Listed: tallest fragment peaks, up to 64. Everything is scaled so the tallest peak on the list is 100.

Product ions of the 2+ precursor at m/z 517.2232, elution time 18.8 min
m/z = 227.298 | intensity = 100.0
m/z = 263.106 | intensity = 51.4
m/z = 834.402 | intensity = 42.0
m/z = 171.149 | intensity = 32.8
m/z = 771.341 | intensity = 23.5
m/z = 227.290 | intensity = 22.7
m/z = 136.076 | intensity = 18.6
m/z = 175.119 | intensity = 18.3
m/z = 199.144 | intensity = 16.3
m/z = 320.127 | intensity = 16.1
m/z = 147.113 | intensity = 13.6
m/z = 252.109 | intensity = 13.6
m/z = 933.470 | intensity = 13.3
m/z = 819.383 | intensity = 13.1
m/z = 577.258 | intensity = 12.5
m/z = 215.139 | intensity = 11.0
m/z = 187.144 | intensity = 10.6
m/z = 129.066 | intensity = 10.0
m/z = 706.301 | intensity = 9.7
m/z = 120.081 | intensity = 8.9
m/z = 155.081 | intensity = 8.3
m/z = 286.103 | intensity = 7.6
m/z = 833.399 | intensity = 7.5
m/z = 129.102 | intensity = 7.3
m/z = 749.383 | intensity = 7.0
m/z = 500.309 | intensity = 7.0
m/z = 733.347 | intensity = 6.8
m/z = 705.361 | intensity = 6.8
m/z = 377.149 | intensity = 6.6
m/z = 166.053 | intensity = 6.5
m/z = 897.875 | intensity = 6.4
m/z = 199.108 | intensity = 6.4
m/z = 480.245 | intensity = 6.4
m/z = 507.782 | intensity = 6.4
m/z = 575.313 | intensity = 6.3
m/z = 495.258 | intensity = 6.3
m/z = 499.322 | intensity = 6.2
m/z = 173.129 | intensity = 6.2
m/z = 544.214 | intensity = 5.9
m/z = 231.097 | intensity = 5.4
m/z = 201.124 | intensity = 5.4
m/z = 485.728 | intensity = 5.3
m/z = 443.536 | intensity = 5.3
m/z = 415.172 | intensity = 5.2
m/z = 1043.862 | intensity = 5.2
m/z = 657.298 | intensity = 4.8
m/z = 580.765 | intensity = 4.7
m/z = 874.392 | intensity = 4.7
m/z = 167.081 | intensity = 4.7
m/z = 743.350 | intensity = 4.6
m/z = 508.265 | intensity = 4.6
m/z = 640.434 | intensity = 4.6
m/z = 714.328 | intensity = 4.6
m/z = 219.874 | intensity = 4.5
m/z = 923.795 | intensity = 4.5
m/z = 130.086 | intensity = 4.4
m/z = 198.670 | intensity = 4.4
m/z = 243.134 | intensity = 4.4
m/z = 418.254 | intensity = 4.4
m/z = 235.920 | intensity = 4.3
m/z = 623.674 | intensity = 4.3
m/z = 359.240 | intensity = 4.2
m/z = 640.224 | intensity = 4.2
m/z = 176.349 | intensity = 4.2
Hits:
- HNYELGGPM(ox) | firm
Modifications: oxidation on M9
Formula: C44H64N12O15S
Backbone bonds with an ion: 7 of 8
Organism: Homo sapiens
Measured neutral mass: 1032.432 Da
Order not shown by the fragments: H1-N2
Marked peaks:
m/z = 227.298 | intensity = 100.0 | ion = unknown
m/z = 263.106 | intensity = 51.4 | ion = y2
m/z = 834.402 | intensity = 42.0 | ion = unknown
m/z = 171.149 | intensity = 32.8 | ion = unknown
m/z = 771.341 | intensity = 23.5 | ion = b7
m/z = 227.290 | intensity = 22.7 | ion = unknown
m/z = 136.076 | intensity = 18.6 | ion = Y immonium
m/z = 175.119 | intensity = 18.3 | ion = unknown
m/z = 199.144 | intensity = 16.3 | ion = unknown
m/z = 320.127 | intensity = 16.1 | ion = y3
m/z = 147.113 | intensity = 13.6 | ion = unknown
m/z = 252.109 | intensity = 13.6 | ion = b2
m/z = 933.470 | intensity = 13.3 | ion = unknown
m/z = 819.383 | intensity = 13.1 | ion = unknown
m/z = 577.258 | intensity = 12.5 | ion = unknown
m/z = 215.139 | intensity = 11.0 | ion = unknown
m/z = 187.144 | intensity = 10.6 | ion = unknown
m/z = 129.066 | intensity = 10.0 | ion = unknown
m/z = 706.301 | intensity = 9.7 | ion = unknown
m/z = 120.081 | intensity = 8.9 | ion = unknown
m/z = 155.081 | intensity = 8.3 | ion = unknown
m/z = 286.103 | intensity = 7.6 | ion = unknown
m/z = 833.399 | intensity = 7.5 | ion = unknown
m/z = 129.102 | intensity = 7.3 | ion = unknown
m/z = 749.383 | intensity = 7.0 | ion = unknown
m/z = 500.309 | intensity = 7.0 | ion = unknown
m/z = 733.347 | intensity = 6.8 | ion = unknown
m/z = 705.361 | intensity = 6.8 | ion = unknown
m/z = 377.149 | intensity = 6.6 | ion = y4
m/z = 166.053 | intensity = 6.5 | ion = y1
m/z = 897.875 | intensity = 6.4 | ion = unknown
m/z = 199.108 | intensity = 6.4 | ion = y2-CH4SO
m/z = 480.245 | intensity = 6.4 | ion = unknown
m/z = 507.782 | intensity = 6.4 | ion = unknown
m/z = 575.313 | intensity = 6.3 | ion = unknown
m/z = 495.258 | intensity = 6.3 | ion = unknown
m/z = 499.322 | intensity = 6.2 | ion = unknown
m/z = 173.129 | intensity = 6.2 | ion = unknown
m/z = 544.214 | intensity = 5.9 | ion = b4
m/z = 231.097 | intensity = 5.4 | ion = unknown
m/z = 201.124 | intensity = 5.4 | ion = unknown
m/z = 485.728 | intensity = 5.3 | ion = unknown
m/z = 443.536 | intensity = 5.3 | ion = unknown
m/z = 415.172 | intensity = 5.2 | ion = b3
m/z = 1043.862 | intensity = 5.2 | ion = unknown
m/z = 657.298 | intensity = 4.8 | ion = b5
m/z = 580.765 | intensity = 4.7 | ion = unknown
m/z = 874.392 | intensity = 4.7 | ion = unknown
m/z = 167.081 | intensity = 4.7 | ion = unknown
m/z = 743.350 | intensity = 4.6 | ion = a7
m/z = 508.265 | intensity = 4.6 | ion = unknown
m/z = 640.434 | intensity = 4.6 | ion = unknown
m/z = 714.328 | intensity = 4.6 | ion = unknown
m/z = 219.874 | intensity = 4.5 | ion = unknown
m/z = 923.795 | intensity = 4.5 | ion = unknown
m/z = 130.086 | intensity = 4.4 | ion = unknown
m/z = 198.670 | intensity = 4.4 | ion = unknown
m/z = 243.134 | intensity = 4.4 | ion = unknown
m/z = 418.254 | intensity = 4.4 | ion = unknown
m/z = 235.920 | intensity = 4.3 | ion = unknown
m/z = 623.674 | intensity = 4.3 | ion = unknown
m/z = 359.240 | intensity = 4.2 | ion = unknown
m/z = 640.224 | intensity = 4.2 | ion = unknown
m/z = 176.349 | intensity = 4.2 | ion = unknown

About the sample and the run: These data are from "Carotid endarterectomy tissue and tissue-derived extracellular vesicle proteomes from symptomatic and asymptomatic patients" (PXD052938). The material is from Homo sapiens. Enzyme used for proteolysis: trypsin. Instrument = Orbitrap Exploris 480; fragmentation = HCD.